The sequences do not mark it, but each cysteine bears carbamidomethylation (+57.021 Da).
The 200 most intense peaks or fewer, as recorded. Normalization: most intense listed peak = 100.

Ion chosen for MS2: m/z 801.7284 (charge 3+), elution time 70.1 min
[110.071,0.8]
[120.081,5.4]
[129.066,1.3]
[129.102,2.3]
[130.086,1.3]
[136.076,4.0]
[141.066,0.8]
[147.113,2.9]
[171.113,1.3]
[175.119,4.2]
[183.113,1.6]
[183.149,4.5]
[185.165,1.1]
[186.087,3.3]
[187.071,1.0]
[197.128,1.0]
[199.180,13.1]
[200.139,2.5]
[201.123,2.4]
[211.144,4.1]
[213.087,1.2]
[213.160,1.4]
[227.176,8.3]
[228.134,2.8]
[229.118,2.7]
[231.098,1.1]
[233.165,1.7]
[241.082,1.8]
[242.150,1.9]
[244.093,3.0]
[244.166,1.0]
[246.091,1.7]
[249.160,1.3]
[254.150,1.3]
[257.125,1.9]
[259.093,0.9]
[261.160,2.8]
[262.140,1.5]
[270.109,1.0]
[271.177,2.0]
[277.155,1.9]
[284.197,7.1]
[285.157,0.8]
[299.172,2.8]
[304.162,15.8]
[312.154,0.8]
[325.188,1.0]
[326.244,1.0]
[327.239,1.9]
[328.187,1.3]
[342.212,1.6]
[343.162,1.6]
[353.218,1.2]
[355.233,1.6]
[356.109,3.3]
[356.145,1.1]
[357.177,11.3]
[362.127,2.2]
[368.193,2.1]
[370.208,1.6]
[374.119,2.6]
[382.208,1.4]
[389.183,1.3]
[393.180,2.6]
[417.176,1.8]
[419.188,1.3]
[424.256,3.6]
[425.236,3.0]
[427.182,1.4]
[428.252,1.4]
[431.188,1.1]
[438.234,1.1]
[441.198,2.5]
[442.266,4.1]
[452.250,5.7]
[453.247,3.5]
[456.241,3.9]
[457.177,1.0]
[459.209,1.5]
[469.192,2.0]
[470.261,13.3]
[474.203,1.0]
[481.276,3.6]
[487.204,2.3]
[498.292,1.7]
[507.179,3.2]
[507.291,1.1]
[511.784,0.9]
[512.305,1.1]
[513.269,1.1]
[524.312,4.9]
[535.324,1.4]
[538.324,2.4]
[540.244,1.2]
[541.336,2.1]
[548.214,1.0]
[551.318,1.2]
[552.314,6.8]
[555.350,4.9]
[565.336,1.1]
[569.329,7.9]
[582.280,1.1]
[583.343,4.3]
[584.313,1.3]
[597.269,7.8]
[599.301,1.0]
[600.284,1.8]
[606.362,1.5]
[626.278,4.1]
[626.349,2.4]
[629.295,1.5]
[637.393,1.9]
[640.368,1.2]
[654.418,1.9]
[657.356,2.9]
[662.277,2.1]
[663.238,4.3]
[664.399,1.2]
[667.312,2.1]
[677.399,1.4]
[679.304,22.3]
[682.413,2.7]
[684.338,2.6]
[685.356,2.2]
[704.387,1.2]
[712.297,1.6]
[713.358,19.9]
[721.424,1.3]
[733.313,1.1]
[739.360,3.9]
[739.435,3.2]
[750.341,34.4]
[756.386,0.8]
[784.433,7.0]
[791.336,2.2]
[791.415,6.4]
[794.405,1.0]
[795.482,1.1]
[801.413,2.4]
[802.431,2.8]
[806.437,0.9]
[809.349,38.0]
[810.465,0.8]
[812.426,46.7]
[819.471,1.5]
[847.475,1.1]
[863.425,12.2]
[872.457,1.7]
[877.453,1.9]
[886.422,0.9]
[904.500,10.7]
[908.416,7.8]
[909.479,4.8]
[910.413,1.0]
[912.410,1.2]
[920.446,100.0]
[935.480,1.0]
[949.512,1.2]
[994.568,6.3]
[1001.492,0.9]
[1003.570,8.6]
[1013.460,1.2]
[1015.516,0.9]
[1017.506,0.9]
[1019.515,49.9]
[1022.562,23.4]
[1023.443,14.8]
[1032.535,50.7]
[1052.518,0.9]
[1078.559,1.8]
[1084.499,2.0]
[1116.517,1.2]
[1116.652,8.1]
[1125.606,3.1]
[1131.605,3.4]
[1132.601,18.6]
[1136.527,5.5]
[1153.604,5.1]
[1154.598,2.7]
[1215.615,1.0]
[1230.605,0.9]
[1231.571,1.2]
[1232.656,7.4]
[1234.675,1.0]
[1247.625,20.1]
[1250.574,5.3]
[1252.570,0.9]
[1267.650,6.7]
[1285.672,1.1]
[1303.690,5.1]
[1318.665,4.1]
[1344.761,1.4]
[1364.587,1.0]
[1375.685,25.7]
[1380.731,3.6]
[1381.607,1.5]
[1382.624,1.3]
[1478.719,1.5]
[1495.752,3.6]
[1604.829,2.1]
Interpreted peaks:
immonium F 120.081
y_1-H2O+ 129.102
y_1-NH3+ 130.086
y_1+ 147.113
y_2+ 262.140
int PDG 270.109
int IQG 299.172
int DVP 312.154
int LDV 328.187
int NLD 343.162
y_3+ 393.180
int PDGF 417.176
int LDVP 425.236
int DVPD 427.182
int MNLD 474.203
b_9++ 511.784
y_4+ 540.244
int PDGFM 548.214
b_5+ 584.313
y_5+ 597.269
int PLMNLD 684.338
y_6+ 712.297
b_6+ 713.358
a_7+ 784.433
y_7-H2O+ 791.336
y_7+ 809.349
b_7+ 812.426
y_8+ 908.416
b_8+ 909.479
a_9+ 994.568
b_9+ 1022.562
y_9+ 1023.443
a_10+ 1125.606
y_10+ 1136.527
b_10+ 1153.604
b_10+ isotope 1154.598
y_11+ 1250.574
b_11+ 1267.650
y_12-NH3+ 1364.587
b_12+ 1380.731
y_12+ 1381.607
b_13-NH3+ 1478.719
b_13+ 1495.752
Best candidate: RIQGEEVPLMNLDVPDGFMDK (near certain, 99%)
Molecular formula: C104H167N27O34S2 | Bonds covered: 16 of 20 | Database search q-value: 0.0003
Likely co-fragmented peptide: LLGADLVGIAPYDER, 2+, precursor 801.43. Ions: y_1+ 175.119, b_2+ 227.176, b_3+ 284.197, y_2+ 304.162, b_4+ 355.233, y_3+ 419.188, b_5+ 470.261, b_6+ 583.343, y_5+ 679.304, b_7+ 682.413, b_8+ 739.435, y_6+ 750.341, y_7+ 863.425, y_8+ 920.446, y_9+ 1019.515, y_10+ 1132.601, y_11+ 1247.625, y_12+ 1318.665, y_13+ 1375.685

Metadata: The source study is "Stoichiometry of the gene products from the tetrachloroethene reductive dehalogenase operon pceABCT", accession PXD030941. Protease for the digest: trypsin. Data were collected on Orbitrap Exploris 480.